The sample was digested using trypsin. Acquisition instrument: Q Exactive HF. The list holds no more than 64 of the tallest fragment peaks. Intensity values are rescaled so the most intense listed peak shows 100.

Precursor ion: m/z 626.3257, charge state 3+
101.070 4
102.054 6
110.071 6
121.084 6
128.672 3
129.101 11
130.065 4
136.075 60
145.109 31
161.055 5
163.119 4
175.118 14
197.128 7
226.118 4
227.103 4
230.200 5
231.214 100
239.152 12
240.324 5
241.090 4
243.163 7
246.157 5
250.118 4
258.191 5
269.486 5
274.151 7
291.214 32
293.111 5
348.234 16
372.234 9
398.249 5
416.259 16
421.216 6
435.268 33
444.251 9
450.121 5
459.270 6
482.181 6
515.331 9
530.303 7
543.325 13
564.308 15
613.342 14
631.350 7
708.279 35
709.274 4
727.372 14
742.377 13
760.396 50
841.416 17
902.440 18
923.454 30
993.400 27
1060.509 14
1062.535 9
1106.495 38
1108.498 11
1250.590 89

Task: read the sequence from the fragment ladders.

Precursor neutral mass is 1875.955 Da (m/z 626.3257, charge state 3+).

Take water plus a proton (19.018) as the start and read the y series from the C-terminus:
y1 291.214: +272.196 = K(+144.10)
y2 348.234: +57.020 = G
y3 435.268: +87.034 = S
y4 564.308: +129.040 = E
y5 727.372: +163.064 = Y
y6 841.416: +114.044 = N
MH+ minus the last y ion: 1035.55 = residues not identified by this step

b ions: N-terminus first, starting mass one proton (1.007):
b2 372.234: +371.227 = a gap consistent with A + R, or L/I + N, or Q + V, after taking off the terminal +144.10
b3 459.270: +87.036 = S
b4 530.303: +71.033 = A
b5 631.350: +101.047 = T
b6 760.396: +129.046 = E
b7 923.454: +163.058 = Y

Between the cleavages of b 923.454 and y 841.416, by the precursor mass: 113.10 = L/I

So far the sequence reads (371.227 Da)SATEYLNYESGK(itraq4), with masses in place of the unread parts. I and L are not distinguished.

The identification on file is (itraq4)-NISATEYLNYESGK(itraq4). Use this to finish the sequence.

The gap of 371.227 is (itraq4)-NI, calculated 371.229.
Total: 1875.946 Da calculated, 1875.955 Da from the precursor.

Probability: 0.98
What each peak is: imm(E) (102.05), imm(Y) (136.08), intact tag (145.11), y1 (291.21), y2 (348.23), b2 (372.23), y6++ (421.22), y3 (435.27), b3 (459.27), b4 (530.30), y4 (564.31), b5-H2O (613.34), b5 (631.35), y5 (727.37), b6-H2O (742.38), b6 (760.40), y6 (841.42), b7 (923.45)